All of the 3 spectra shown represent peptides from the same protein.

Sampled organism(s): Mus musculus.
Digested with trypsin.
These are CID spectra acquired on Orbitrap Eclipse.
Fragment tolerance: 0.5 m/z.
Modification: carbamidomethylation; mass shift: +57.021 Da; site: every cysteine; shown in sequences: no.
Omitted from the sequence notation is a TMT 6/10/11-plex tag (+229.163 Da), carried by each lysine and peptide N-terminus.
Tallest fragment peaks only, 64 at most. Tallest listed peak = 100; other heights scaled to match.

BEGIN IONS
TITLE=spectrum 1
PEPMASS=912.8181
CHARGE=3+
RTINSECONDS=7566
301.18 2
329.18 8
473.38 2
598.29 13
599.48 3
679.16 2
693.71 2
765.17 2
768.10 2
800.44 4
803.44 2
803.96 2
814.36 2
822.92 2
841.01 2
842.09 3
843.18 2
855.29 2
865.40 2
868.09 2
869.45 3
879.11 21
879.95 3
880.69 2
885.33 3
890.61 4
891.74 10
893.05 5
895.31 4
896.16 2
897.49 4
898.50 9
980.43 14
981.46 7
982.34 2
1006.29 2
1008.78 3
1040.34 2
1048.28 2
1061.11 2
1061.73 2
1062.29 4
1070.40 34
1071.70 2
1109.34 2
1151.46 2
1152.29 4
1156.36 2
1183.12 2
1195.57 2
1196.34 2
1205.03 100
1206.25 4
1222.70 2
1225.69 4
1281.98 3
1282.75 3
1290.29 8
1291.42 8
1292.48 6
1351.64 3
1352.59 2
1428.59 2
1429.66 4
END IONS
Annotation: y8 at 980.43; y11 at 1351.64; y21^2 at 1205.03; b1 at 329.18; b13^2 at 814.36; b14^2 at 879.11; b19^2 at 1151.46; b7-NH3 at 897.49; a1 at 301.18; y4 or b4 at 598.29; y18^2 or b18^2 at 1070.40; y8 M+1 at 981.46; y11 M+1 at 1352.59
Sequences that fit:
1. VPGDQTSTTIRELEPGVEYFIR: confident, 99%

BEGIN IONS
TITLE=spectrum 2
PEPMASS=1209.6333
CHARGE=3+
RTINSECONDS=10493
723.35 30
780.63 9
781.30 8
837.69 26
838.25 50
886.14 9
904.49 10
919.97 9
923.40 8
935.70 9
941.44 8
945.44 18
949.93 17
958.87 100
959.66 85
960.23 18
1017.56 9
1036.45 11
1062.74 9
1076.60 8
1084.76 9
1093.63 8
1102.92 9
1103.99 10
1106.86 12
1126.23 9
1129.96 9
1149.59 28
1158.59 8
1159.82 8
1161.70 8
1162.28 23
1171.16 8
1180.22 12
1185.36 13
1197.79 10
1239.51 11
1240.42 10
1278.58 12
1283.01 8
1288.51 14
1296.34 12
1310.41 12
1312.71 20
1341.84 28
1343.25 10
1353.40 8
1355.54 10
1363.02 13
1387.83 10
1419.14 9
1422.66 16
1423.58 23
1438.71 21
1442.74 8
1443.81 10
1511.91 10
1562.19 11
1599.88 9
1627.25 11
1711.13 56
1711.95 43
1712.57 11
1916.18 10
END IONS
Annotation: y4 at 723.35; y6 at 923.40; y7 at 1036.45; y8 at 1149.59; y9 at 1312.71; y13 at 1711.13; y17^2 at 1102.92; y18^2 at 1159.82; b8 at 1017.56; b11 at 1422.66; b12^2 at 780.63; b13^2 at 838.25; b15^2 at 958.87; b18^2 at 1093.63; b20^2 at 1239.51; b21^2 at 1296.34; b26^2 at 1562.19; b15-H2O^2 at 949.93; b24-H2O^2 at 1443.81; y13 M+1 at 1711.95
Sequences that fit:
1. TVSGNTVEYELHDLEPATEYILSIFAEK: confident, 99%

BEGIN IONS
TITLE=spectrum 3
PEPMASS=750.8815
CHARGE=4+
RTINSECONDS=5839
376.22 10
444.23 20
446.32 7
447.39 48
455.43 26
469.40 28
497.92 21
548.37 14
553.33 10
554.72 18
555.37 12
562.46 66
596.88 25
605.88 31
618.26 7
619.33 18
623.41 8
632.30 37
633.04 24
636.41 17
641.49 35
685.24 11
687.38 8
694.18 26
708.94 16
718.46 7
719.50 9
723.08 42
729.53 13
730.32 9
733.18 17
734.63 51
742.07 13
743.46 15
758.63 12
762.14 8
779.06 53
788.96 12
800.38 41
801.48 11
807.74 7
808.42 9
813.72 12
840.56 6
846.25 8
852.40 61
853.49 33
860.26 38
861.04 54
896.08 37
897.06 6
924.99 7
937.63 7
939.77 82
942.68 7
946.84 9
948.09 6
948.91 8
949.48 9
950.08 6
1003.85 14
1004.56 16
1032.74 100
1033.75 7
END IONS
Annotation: y1 at 376.22; y2 at 447.39; y4 at 619.33; y5 at 718.46; y11^2 at 743.46; y12^2 at 779.06; y13^2 at 860.26; y14^2 at 896.08; y15^2 at 939.77; y16^2 at 1003.85; y17^2 at 1032.74; b2 at 444.23; b5 at 800.38; b6^2 at 469.40; b7^2 at 497.92; b9^2 at 605.88; b10^2 at 641.49; b11^2 at 723.08; b12^2 at 758.63; b15^2 at 946.84; y3 or b8^2 at 562.46; b5 M+1 at 801.48
Sequences that fit:
1. VDLQDHGESAYAVYDRFSVGDAK: confident, 99%

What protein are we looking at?
Tenascin (Tnc, Q80YX1).